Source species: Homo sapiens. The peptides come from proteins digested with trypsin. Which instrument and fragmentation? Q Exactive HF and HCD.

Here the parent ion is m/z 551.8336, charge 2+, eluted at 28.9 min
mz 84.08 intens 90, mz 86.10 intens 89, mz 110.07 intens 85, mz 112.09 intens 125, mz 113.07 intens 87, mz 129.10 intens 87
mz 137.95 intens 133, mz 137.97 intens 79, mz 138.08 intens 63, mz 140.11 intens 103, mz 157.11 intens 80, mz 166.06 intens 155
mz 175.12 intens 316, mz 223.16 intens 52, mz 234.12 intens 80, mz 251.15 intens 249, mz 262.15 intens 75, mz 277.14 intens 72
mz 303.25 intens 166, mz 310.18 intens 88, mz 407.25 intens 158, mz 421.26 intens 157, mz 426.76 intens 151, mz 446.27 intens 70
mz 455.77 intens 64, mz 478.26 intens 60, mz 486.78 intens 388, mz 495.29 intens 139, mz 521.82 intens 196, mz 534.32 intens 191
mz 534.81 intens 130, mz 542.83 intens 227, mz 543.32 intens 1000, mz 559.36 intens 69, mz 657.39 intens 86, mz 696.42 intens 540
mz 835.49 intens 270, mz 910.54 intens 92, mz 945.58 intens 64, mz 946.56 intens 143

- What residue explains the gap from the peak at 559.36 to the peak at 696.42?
  For a gap of 137.06, the match is histidine (H), with residue mass 137.06.

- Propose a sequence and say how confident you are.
  IHRHLK[+56.0262]SR 0.90

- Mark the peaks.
  175.12 = y1; 262.15 = y2; 446.27 = y3; 559.36 = y4; 696.42 = y5; 426.76 = y6++; 495.29 = y7++; 251.15 = b2; 407.25 = b3; 657.39 = b5; 421.26 = b6++; 157.11 = y1-H2O; 835.49 = y6-NH3; 486.78 = y7-NH3++; 910.54 = b7-H2O; 455.77 = b7-H2O++; 223.16 = a2; 542.83 = p-H2O++; 543.32 = p-NH3++; 86.10 = Imm-L/I; 110.07 = Imm-H; 112.09 = Imm-R-NH3

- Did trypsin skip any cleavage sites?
  1 altogether: after R3.

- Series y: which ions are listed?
  y1, y2, y3, y4, y5, y6 and y7.

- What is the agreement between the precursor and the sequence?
  The mass error is +0.6 ppm, as the calculated m/z is 551.8332.

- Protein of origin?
  Histone H2A.Z (H2AZ1, P0C0S5), residues 33 to 40.